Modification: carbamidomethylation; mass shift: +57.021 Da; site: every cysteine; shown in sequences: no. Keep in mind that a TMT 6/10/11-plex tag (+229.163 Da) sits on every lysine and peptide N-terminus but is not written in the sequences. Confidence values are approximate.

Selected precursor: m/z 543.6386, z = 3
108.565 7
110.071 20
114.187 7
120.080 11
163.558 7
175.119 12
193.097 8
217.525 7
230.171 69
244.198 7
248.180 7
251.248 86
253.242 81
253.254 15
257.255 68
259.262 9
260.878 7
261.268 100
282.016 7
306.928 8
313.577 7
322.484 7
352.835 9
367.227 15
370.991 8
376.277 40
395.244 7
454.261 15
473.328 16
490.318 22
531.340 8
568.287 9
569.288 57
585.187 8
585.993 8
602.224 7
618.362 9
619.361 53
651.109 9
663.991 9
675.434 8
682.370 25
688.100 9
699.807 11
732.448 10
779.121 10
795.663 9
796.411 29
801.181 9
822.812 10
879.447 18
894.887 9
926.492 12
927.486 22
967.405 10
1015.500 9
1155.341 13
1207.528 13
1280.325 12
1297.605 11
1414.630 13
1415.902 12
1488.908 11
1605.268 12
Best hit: HSDLNTIENK - confident
Mods: only the fixed ones; Mass error: +0.3 ppm; Explained intensity: 32%; Taxon: Mytilus galloprovincialis; Order not fixed by the main ion series: none
Fragment annotation: 376.277: y1; 490.318: y2; 619.361: y3; 732.448: y4; 367.227: b1; 454.261: b2; 569.288: b3; 682.370: b4; 796.411: b5; 879.447: b6-H2O; 110.071: Imm-H; 230.171: intact tag

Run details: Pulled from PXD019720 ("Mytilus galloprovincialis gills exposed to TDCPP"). The material is from Mytilus galloprovincialis. The sample: run type: fraction series; material: gills; mixed conditions: control, solvent control (acetone) and TDCPP 10 µg/L at 7 and 28 days; extract: high pH reversed-phase peptide fraction; fraction: fraction 3. The digestion used trypsin. MS instrument: LTQ Orbitrap Elite.